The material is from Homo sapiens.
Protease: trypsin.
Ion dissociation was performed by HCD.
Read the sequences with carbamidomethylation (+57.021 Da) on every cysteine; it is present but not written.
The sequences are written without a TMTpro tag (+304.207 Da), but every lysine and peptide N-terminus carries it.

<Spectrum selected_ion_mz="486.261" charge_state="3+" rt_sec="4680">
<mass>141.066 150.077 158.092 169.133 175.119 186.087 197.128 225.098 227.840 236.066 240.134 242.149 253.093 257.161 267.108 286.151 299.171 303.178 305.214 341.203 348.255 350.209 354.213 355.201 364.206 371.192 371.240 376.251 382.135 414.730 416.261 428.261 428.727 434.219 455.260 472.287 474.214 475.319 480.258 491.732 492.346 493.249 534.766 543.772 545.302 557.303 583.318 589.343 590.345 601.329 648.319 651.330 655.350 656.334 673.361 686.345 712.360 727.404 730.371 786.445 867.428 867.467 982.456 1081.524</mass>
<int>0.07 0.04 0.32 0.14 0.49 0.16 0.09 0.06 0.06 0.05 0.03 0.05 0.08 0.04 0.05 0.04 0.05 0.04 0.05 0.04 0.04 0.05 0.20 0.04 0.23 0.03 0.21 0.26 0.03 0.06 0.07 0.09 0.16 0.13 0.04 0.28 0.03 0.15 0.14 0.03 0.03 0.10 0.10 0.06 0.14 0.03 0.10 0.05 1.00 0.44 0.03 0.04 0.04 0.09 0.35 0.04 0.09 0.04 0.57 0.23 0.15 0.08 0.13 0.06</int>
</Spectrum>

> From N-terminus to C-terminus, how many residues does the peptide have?
10 residues long.

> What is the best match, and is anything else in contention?
AVDHEETPVR (99%)

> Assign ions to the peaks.
y1-NH3	158.092
int(PV-CO)	169.133
y1	175.119
int(PV)	197.128
int(DH-CO)	225.098
int(DH)	253.093
y2-NH3	257.161
int(HE)	267.108
whole tag	305.214
a1	348.255
y3-NH3	354.213
b4-H2O^2+	355.201
b4^2+	364.206
y3	371.240
b1	376.251
int(DHE)	382.135
b5^2+	428.727
y7^2+	434.219
y4-NH3	455.260
y4	472.287
b2	475.319
precursor-H2O^3+	480.258
y8^2+	491.732
b6^2+	493.249
b7-H2O^2+	534.766
b7^2+	543.772
y5-H2O	583.318
b3	590.345
y5	601.329
y6-H2O	712.360
b4	727.404
y6	730.371
y7	867.428
y8	982.456
y9	1081.524

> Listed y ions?
y1, y3, y4, y5, y6, y7, y8 and y9.

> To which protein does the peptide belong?
Discoidin, CUB and LCCL domain-containing protein 2 (DCBLD2, Q96PD2), residues 587 to 596.

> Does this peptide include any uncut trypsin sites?
No site was missed.

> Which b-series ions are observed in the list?
b1, b2, b3, b4, b5, b6 and b7.